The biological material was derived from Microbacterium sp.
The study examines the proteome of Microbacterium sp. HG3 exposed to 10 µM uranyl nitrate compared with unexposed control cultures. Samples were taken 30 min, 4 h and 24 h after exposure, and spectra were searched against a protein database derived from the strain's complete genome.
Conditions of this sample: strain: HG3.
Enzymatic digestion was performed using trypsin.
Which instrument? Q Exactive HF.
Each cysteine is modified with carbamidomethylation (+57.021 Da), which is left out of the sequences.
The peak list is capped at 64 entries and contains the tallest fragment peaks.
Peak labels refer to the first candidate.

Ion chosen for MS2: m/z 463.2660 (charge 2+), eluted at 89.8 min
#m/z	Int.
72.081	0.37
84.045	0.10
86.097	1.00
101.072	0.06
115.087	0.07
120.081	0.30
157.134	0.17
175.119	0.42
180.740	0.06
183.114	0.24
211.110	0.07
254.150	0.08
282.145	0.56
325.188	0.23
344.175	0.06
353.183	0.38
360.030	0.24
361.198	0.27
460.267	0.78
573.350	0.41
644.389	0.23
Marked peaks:
175.119	y1 +R
361.198	y2 +W
460.267	y3 +V
573.350	y4 +I
644.389	y5 +A
211.110	b2 +(pyro)-QV
282.145	b3 +A
353.183	b4 +A
344.175	y2-NH3
84.045	a1
183.114	a2
254.150	a3
325.188	a4
72.081	immonium V
86.097	immonium L/I
101.072	immonium Q
Peptide call: (pyro)-QVAAIVWR, 99%
Modified residues: cyclisation to pyroglutamate on the N-terminus
Calculated mass: 924.5181 Da
Intensity explained: 86%
Cleavages seen: 6 of 7
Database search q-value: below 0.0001
Residues the ladder does not order: Q1-V2